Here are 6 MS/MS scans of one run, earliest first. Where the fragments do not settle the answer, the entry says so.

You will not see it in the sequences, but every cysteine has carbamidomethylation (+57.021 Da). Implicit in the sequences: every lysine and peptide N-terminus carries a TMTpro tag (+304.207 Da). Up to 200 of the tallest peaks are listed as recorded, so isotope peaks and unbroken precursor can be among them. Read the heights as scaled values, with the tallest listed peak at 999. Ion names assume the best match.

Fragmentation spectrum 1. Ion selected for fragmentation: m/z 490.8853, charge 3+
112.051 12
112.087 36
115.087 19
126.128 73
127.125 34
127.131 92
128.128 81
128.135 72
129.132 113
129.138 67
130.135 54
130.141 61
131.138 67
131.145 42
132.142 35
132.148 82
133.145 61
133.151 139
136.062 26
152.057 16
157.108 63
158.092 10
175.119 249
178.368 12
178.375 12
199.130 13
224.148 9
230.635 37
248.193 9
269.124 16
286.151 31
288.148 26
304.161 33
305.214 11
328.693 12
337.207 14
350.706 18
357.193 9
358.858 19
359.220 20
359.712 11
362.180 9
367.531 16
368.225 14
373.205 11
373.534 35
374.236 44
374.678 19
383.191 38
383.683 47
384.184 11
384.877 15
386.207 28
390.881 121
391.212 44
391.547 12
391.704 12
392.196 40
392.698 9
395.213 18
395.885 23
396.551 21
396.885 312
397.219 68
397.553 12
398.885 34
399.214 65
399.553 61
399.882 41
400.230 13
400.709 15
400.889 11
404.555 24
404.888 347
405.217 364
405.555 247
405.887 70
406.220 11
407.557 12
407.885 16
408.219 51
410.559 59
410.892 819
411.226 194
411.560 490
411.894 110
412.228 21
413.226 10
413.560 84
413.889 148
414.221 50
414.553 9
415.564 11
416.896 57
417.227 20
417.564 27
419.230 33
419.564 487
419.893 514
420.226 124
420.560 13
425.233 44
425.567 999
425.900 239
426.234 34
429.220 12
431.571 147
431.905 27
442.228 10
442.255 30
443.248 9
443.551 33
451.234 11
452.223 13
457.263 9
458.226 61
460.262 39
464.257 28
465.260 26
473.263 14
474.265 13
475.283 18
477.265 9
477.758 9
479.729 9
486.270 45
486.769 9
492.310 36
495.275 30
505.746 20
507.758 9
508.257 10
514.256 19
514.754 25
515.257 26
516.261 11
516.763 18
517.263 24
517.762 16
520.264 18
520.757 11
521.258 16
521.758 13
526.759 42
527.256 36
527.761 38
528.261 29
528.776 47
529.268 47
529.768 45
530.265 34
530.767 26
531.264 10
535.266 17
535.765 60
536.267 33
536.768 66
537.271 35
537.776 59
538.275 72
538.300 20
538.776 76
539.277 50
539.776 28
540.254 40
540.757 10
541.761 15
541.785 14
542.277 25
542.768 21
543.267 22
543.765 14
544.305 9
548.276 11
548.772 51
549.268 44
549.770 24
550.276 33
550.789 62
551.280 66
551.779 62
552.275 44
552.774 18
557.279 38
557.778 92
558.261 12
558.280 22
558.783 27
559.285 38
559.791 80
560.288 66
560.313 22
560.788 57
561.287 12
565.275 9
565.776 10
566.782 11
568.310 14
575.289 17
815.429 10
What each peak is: 175.12 y_1, 304.16 y_2, 460.26 y_3, 230.64 y_3(2+), 575.29 y_4, 288.15 y_4(2+), 157.11 y_1-H2O, 158.09 y_1-NH3, 286.15 y_2-H2O, 442.26 y_3-H2O, 557.28 y_4-H2O, 558.26 y_4-NH3, 357.19 y_5-H2O(2+), 400.71 y_6-H3PO4(2+), 451.23 y_7-H3PO4(2+), 475.28 b_2-H3PO4, 458.23 precursor-H3PO4(3+), 112.09 immonium R-NH3, 305.21 tag ion, 126.13 reporter ion, 127.13 reporter ion, 127.13 reporter ion, 128.13 reporter ion, 128.14 reporter ion, 129.13 reporter ion, 129.14 reporter ion, 130.14 reporter ion, 130.14 reporter ion, 131.14 reporter ion, 131.15 reporter ion, 132.14 reporter ion, 132.15 reporter ion, 133.15 reporter ion, 133.15 reporter ion, 558.28 y_4-H2O+i
Interpretation: S[Phospho]TS[Phospho]RDRER, probability 75%; alternatively ST[Phospho]S[Phospho]RDRER, probability 10%; alternatively anything else, probability 15%
Species: Mus musculus

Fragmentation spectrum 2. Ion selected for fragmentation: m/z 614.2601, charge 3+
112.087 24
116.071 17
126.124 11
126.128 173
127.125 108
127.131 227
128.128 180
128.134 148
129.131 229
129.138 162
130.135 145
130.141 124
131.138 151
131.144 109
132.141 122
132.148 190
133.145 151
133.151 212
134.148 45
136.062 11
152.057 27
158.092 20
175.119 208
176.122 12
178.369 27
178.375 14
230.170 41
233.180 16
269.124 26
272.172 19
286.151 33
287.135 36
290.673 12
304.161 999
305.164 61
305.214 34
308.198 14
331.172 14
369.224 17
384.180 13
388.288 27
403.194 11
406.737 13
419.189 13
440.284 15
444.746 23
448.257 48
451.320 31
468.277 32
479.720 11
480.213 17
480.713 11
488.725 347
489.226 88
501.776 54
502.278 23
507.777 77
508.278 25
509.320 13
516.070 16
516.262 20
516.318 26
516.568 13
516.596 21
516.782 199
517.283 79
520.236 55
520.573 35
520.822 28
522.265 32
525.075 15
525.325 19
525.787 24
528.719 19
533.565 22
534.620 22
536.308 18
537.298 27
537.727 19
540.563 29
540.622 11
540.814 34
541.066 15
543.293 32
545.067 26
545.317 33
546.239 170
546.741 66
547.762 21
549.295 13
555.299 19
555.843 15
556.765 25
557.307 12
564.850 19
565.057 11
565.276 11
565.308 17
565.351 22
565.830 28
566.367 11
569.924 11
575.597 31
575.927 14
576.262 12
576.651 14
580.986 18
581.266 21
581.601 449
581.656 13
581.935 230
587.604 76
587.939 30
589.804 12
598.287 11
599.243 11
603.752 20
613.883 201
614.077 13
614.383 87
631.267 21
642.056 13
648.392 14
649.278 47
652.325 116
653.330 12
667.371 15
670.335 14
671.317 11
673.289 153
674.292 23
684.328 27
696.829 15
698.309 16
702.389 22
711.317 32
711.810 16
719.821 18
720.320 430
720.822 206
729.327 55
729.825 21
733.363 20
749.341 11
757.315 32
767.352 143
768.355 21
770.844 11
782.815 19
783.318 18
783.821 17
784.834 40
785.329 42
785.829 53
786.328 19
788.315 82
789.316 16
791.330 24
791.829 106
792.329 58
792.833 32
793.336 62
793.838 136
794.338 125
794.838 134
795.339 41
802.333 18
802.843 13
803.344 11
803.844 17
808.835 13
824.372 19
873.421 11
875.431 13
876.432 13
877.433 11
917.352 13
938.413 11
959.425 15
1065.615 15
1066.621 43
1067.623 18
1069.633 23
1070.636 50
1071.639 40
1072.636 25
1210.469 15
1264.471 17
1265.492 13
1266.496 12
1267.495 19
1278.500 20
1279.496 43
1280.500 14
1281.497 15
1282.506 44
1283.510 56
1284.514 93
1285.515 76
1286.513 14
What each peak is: 175.12 y_1, 304.16 y_2, 419.19 y_3, 520.24 y_4, 649.28 y_5, 403.19 y_6(2+), 488.73 y_8(2+), 546.24 y_9(2+), 603.75 y_10(2+), 468.28 b_1, 158.09 y_1-NH3, 286.15 y_2-H2O, 287.14 y_2-NH3, 631.27 y_5-H2O, 959.43 y_8-NH3, 479.72 y_8-H2O(2+), 480.21 y_8-NH3(2+), 537.73 y_9-NH3(2+), 537.30 b_2-H3PO4, 652.33 b_3-H3PO4, 767.35 b_4-H3PO4, 824.37 b_5-H3PO4, 938.41 b_6-H3PO4, 547.76 b_7-H3PO4(2+), 720.32 b_10-H3PO4(2+), 440.28 a_1, 581.60 precursor-H3PO4(3+), 112.09 immonium R-NH3, 305.21 tag ion, 126.12 reporter ion, 126.13 reporter ion, 127.13 reporter ion, 127.13 reporter ion, 128.13 reporter ion, 128.13 reporter ion, 129.13 reporter ion, 129.14 reporter ion, 130.14 reporter ion, 130.14 reporter ion, 131.14 reporter ion, 131.14 reporter ion, 132.14 reporter ion, 132.15 reporter ion, 133.15 reporter ion, 133.15 reporter ion, 134.15 reporter ion, 176.12 y_1+i, 305.16 y_2+i, 480.71 y_8-NH3(2+)+i, 489.23 y_8(2+)+i, 546.74 y_9(2+)+i, 581.94 precursor-H3PO4(3+)+i, 653.33 b_3-H3PO4+i, 720.82 b_10-H3PO4(2+)+i, 768.36 b_4-H3PO4+i
Interpretation: YS[Phospho]DDGNRETDER, probability 99%
PTMs: phosphorylation on S2
Species: Mus musculus

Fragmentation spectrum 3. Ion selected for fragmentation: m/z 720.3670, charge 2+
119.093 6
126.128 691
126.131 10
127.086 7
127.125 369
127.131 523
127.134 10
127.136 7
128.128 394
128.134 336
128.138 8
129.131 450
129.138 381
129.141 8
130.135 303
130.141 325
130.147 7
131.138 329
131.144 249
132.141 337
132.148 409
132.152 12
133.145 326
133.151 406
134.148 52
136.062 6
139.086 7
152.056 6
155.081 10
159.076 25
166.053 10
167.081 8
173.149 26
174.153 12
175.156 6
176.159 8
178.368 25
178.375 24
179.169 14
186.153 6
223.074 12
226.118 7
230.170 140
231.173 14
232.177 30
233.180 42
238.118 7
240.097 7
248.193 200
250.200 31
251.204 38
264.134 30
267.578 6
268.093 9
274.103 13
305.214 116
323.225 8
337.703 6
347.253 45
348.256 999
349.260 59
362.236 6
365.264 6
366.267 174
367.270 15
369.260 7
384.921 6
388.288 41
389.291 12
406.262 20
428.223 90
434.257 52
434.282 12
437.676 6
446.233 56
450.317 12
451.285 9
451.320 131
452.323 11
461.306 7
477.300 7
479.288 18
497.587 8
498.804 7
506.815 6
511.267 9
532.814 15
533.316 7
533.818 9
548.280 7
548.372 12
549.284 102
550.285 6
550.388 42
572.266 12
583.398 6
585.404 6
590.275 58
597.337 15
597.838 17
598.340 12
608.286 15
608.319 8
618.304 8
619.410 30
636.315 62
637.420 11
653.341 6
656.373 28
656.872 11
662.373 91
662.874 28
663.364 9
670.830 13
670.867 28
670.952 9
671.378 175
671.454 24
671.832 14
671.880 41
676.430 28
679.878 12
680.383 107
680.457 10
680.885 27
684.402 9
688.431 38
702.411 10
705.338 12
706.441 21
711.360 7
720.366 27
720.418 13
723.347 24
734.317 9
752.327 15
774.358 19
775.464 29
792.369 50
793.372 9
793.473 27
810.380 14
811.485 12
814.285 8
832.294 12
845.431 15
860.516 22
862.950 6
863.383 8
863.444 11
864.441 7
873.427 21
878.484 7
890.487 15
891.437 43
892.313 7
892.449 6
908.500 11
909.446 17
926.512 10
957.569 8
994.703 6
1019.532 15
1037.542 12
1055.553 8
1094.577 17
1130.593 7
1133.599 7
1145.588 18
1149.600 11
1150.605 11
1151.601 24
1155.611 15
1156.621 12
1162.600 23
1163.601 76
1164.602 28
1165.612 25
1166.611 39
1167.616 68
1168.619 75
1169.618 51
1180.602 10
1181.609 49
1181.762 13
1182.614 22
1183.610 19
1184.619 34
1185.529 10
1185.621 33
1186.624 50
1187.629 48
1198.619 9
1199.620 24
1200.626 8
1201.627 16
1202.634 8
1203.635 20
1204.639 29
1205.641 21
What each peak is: 451.32 y_1, 550.39 y_2, 446.23 y_5(2+), 434.26 b_1, 549.28 b_2, 636.32 b_3, 723.35 b_4, 619.41 y_3-H3PO4, 706.44 y_4-H3PO4, 793.47 y_5-H3PO4, 908.50 y_6-H3PO4, 618.30 b_3-H2O, 705.34 b_4-H2O, 792.37 b_5-H3PO4, 406.26 a_1, 608.32 a_3, 671.38 precursor-H3PO4(2+), 711.36 precursor-H2O(2+), 720.37 precursor(2+), 305.21 tag ion, 126.13 reporter ion, 126.13 reporter ion, 127.13 reporter ion, 127.13 reporter ion, 127.13 reporter ion, 127.14 reporter ion, 128.13 reporter ion, 128.13 reporter ion, 128.14 reporter ion, 129.13 reporter ion, 129.14 reporter ion, 129.14 reporter ion, 130.14 reporter ion, 130.14 reporter ion, 130.15 reporter ion, 131.14 reporter ion, 131.14 reporter ion, 132.14 reporter ion, 132.15 reporter ion, 132.15 reporter ion, 133.15 reporter ion, 133.15 reporter ion, 134.15 reporter ion, 452.32 y_1+i, 550.29 b_2+i, 671.88 precursor-H3PO4(2+)+i, 793.37 b_5-H3PO4+i
Interpretation: EDSSS[Phospho]VK, probability 65%; alternatively EDSS[Phospho]SVK, probability 30%
Species: Mus musculus

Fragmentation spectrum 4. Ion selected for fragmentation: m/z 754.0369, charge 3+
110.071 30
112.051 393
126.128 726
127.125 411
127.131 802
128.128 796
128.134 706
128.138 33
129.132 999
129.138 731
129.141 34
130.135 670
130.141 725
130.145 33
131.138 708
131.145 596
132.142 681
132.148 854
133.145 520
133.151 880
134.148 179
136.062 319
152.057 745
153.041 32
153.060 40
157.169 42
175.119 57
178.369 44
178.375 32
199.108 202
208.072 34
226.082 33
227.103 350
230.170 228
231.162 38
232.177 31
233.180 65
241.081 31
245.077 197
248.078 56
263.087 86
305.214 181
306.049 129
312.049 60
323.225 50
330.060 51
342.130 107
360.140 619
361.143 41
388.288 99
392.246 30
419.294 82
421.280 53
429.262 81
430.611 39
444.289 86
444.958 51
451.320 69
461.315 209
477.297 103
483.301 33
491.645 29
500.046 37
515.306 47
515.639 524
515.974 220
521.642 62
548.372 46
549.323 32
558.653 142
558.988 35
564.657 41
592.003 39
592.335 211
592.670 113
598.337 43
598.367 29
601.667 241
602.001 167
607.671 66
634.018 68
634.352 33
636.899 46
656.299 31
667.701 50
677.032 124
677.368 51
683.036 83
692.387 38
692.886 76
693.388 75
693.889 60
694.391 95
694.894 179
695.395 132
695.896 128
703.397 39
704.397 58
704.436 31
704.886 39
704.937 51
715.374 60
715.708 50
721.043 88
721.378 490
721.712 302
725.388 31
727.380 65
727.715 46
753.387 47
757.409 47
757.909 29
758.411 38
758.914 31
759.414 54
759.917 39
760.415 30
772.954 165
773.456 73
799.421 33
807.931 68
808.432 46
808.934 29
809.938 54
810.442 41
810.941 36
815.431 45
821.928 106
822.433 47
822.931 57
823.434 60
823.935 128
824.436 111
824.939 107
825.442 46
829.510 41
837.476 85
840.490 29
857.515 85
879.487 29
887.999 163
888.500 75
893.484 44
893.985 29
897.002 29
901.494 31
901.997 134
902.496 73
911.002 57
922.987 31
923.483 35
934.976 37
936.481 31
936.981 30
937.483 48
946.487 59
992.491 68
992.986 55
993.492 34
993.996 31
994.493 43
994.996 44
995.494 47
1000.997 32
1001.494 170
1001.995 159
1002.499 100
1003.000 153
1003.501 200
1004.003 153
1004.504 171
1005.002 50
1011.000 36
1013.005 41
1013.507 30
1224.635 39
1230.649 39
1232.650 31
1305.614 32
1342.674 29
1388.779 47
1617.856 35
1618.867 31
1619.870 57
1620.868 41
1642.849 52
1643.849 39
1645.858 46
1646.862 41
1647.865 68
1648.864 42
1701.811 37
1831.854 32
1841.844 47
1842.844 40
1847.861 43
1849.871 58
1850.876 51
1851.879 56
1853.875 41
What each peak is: 263.09 y_2, 360.14 y_3, 461.32 b_1, 231.16 b_1(2+), 857.52 b_5, 429.26 b_5(2+), 245.08 y_2-H2O, 342.13 y_3-H2O, 1305.61 y_9-H3PO4, 1701.81 y_13-H3PO4, 598.37 b_3-NH3, 840.49 b_5-NH3, 636.90 b_6-NH3(2+), 772.95 b_9-H3PO4(2+), 837.48 b_10-H3PO4(2+), 902.00 b_11-H3PO4(2+), 721.38 precursor-H3PO4(3+), 829.51 internal PGLEK, 305.21 tag ion, 126.13 reporter ion, 127.13 reporter ion, 127.13 reporter ion, 128.13 reporter ion, 128.13 reporter ion, 128.14 reporter ion, 129.13 reporter ion, 129.14 reporter ion, 129.14 reporter ion, 130.14 reporter ion, 130.14 reporter ion, 130.15 reporter ion, 131.14 reporter ion, 131.15 reporter ion, 132.14 reporter ion, 132.15 reporter ion, 133.15 reporter ion, 133.15 reporter ion, 134.15 reporter ion, 361.14 y_3+i, 721.71 precursor-H3PO4(3+)+i, 773.46 b_9-H3PO4(2+)+i, 902.50 b_11-H3PO4(2+)+i
Interpretation: RPGLEKAS[Phospho]DEEPED, probability 90%
PTMs: phosphorylation on S8
Species: Mus musculus

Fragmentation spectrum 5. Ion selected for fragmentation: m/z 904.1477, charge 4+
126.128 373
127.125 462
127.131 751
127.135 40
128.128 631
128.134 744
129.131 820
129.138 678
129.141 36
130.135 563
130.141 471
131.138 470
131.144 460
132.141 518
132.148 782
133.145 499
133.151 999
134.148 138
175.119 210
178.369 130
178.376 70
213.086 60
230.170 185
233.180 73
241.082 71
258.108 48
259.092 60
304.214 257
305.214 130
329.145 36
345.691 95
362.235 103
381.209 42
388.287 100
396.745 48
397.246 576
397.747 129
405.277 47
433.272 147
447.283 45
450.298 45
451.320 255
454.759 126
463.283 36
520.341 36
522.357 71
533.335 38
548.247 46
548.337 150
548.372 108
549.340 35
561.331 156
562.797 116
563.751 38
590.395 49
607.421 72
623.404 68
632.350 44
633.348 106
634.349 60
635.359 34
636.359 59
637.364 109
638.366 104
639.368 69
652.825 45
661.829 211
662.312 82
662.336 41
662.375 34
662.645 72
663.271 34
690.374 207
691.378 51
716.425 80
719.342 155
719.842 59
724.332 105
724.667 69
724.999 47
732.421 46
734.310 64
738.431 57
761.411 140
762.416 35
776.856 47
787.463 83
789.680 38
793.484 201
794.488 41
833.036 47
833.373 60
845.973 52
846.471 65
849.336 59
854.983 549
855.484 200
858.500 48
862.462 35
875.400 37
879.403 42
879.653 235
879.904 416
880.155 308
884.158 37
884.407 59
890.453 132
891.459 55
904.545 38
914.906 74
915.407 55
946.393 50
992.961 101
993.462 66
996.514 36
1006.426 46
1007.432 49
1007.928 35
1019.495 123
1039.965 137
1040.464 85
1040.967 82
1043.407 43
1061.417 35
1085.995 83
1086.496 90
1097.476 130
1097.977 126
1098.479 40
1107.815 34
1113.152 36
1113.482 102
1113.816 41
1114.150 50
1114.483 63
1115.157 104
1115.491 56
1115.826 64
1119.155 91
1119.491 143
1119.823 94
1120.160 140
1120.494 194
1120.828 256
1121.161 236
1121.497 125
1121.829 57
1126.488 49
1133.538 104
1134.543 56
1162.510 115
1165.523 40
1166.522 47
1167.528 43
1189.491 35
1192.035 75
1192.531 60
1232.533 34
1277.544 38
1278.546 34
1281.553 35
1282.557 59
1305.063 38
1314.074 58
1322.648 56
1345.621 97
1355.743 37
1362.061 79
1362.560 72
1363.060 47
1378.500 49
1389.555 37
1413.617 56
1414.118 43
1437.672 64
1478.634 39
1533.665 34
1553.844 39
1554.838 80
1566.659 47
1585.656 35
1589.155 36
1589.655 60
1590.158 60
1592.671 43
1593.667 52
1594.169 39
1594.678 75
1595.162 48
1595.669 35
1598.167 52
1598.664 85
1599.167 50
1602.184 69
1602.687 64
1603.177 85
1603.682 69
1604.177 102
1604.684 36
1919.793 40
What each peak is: 175.12 y_1, 607.42 y_2, 304.21 y_2(2+), 793.48 y_4, 397.25 y_4(2+), 454.76 y_5(2+), 562.80 y_7(2+), 362.24 b_1, 433.27 b_2, 561.33 b_3, 690.37 b_4, 761.41 b_5, 890.45 b_6, 1019.50 b_7, 1133.54 b_8, 1345.62 b_10, 1039.97 b_16(2+), 1097.48 b_17(2+), 590.40 y_2-NH3, 1322.65 y_9-H3PO4, 661.83 y_9-H3PO4(2+), 1437.67 y_10-H3PO4, 719.34 y_10-H3PO4(2+), 776.86 y_11-H3PO4(2+), 914.91 y_13-H3PO4(2+), 992.96 y_14-H3PO4(2+), 1086.00 y_16-H3PO4(2+), 1192.04 y_18-H3PO4(2+), 1413.62 y_22-H3PO4(2+), 1362.06 b_22-H3PO4(2+), 405.28 a_2, 533.34 a_3, 662.38 a_4, 862.46 a_6, 879.65 precursor-H3PO4(4+), 213.09 internal PD, 241.08 internal EE-H2O, 258.11 internal QE, 259.09 internal EE, 329.15 internal AQE, 548.25 internal DREF, 305.21 tag ion, 126.13 reporter ion, 127.13 reporter ion, 127.13 reporter ion, 127.14 reporter ion, 128.13 reporter ion, 128.13 reporter ion, 129.13 reporter ion, 129.14 reporter ion, 129.14 reporter ion, 130.14 reporter ion, 130.14 reporter ion, 131.14 reporter ion, 131.14 reporter ion, 132.14 reporter ion, 132.15 reporter ion, 133.15 reporter ion, 133.15 reporter ion, 134.15 reporter ion, 397.75 y_4(2+)+i, 662.34 y_9-H3PO4(2+)+i, 691.38 b_4+i, 719.84 y_10-H3PO4(2+)+i, 762.42 b_5+i, 794.49 y_4+i, 879.90 precursor-H3PO4(4+)+i, 880.16 precursor-H3PO4(4+)+2i, 891.46 b_6+i, 915.41 y_13-H3PO4(2+)+i, 993.46 y_14-H3PO4(2+)+i, 1040.46 b_16(2+)+i, 1040.97 b_16(2+)+2i, 1086.50 y_16-H3PO4(2+)+i, 1097.98 b_17(2+)+i, 1098.48 b_17(2+)+2i, 1134.54 b_8+i, 1192.53 y_18-H3PO4(2+)+i, 1362.56 b_22-H3PO4(2+)+i, 1363.06 b_22-H3PO4(2+)+2i, 1414.12 y_22-H3PO4(2+)+i
Interpretation: GAQEAEENPDADREFDDES[Phospho]SEDGEKR, probability 85%; alternatively GAQEAEENPDADREFDDESS[Phospho]EDGEKR, probability 10%
PTMs: phosphorylation on S19
Species: Mus musculus

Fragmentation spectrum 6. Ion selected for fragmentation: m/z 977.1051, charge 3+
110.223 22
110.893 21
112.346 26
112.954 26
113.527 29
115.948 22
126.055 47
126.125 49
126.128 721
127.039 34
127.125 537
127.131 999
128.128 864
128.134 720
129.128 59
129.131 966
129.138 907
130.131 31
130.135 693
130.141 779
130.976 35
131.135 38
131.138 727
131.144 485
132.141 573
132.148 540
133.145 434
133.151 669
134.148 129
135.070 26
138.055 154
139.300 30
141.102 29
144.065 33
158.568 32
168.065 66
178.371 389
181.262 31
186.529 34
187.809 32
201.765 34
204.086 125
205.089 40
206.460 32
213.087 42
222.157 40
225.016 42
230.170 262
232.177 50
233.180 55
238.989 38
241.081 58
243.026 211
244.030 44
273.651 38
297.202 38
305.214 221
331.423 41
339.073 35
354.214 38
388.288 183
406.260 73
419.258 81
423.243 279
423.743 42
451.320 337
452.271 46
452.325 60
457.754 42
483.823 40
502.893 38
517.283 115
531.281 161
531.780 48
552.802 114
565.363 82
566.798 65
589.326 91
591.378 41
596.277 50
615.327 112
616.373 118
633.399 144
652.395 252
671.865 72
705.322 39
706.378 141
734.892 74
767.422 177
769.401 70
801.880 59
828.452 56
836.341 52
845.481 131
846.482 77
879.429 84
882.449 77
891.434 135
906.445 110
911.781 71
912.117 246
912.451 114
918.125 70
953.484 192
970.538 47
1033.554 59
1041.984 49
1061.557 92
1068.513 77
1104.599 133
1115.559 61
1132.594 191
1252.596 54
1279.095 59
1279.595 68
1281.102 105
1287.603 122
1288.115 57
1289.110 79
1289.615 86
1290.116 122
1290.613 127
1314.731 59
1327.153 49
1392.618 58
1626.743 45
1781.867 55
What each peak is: 451.32 y_1, 565.36 y_2, 652.40 y_3, 767.42 y_4, 882.45 y_5, 953.48 y_6, 1068.51 y_7, 406.26 b_1, 633.40 b_3, 616.37 b_3-NH3, 457.75 b_6-NH3(2+), 305.21 tag ion, 126.13 reporter ion, 126.13 reporter ion, 127.13 reporter ion, 127.13 reporter ion, 128.13 reporter ion, 128.13 reporter ion, 129.13 reporter ion, 129.13 reporter ion, 129.14 reporter ion, 130.13 reporter ion, 130.14 reporter ion, 130.14 reporter ion, 131.14 reporter ion, 131.14 reporter ion, 131.14 reporter ion, 132.14 reporter ion, 132.15 reporter ion, 133.15 reporter ion, 133.15 reporter ion, 134.15 reporter ion, 452.33 y_1+i
Interpretation: TARPNSEAPLS[Phospho]GS[Phospho]EDADDSNK, probability 50%; alternatively TARPNS[Phospho]EAPLS[Phospho]GSEDADDSNK, probability 25%; alternatively TARPNS[Phospho]EAPLSGS[Phospho]EDADDSNK, probability 10%
Species: Mus musculus

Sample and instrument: Sample organism: Mus musculus. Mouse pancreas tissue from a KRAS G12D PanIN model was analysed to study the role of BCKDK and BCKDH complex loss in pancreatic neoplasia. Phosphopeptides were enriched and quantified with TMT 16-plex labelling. Experimental condition: material: pancreas tissue; extract: phosphopeptide enrichment (Fe-NTA). The peptides result from digestion with trypsin. Run on Orbitrap Fusion Lumos, fragmented with HCD.